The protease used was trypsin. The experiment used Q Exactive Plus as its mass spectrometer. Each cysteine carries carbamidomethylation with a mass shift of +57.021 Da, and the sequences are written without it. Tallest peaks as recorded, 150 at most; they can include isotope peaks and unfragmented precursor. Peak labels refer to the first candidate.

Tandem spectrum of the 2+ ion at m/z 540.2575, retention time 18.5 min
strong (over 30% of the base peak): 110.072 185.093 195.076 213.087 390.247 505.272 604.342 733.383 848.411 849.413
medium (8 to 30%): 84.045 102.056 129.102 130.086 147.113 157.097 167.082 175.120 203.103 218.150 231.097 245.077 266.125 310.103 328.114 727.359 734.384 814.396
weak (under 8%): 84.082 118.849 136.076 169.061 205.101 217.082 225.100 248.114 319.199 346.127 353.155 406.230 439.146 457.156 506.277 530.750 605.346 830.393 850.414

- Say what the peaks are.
  y1 +K = 147.11; y2 +A = 218.15; y3 +T = 319.20; y4 +S = 406.23; y7 +SAY = 727.36; y8 +S = 814.40; b3 +AGH = 266.13; b4 +S = 353.16; y1-H2O = 129.10; y1-NH3 = 130.09; b3-H2O = 248.11; K-NH3 immonium = 84.08; H immonium = 110.07; Y immonium = 136.08

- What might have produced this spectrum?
  AGHSSAYSTAK (very high)